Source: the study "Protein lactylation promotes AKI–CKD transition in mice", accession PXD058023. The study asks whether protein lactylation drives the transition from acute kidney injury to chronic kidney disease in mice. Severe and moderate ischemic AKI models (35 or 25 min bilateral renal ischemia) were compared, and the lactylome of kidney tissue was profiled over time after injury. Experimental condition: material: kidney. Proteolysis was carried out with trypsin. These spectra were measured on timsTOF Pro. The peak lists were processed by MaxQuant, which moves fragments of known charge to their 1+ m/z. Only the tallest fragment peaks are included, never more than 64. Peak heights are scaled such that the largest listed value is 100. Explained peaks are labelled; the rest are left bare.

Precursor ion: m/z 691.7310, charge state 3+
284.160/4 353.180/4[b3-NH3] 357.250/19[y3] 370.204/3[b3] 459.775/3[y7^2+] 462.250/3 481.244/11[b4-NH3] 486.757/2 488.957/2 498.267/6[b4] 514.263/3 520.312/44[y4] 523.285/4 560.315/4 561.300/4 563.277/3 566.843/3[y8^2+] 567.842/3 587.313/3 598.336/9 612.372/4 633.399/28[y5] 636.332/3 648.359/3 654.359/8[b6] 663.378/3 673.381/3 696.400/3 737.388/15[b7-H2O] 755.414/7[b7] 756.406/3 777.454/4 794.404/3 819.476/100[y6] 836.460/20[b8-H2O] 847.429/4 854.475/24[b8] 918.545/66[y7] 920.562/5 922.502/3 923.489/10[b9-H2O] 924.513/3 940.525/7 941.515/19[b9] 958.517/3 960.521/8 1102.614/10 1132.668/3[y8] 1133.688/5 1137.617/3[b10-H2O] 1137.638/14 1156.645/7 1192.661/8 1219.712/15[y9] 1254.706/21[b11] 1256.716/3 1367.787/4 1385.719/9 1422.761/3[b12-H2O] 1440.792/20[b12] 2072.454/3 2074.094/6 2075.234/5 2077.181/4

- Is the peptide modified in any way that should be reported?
  Yes, namely hydroxyisobutyrylation on K10.

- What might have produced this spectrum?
  1) QLQQVGTVSK(+86.04)VWIYPIK, probable

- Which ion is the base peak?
  The ion observed at m/z 819.476 is y6. It represents the last 6 residues (WIYPIK), charge 1+.

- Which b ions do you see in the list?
  b3, b4, b6, b7, b8, b9, b11 and b12.

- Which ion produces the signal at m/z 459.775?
  The identity of the m/z 459.775 peak is y7^2+: the last 7 residues (VWIYPIK), charge 2+.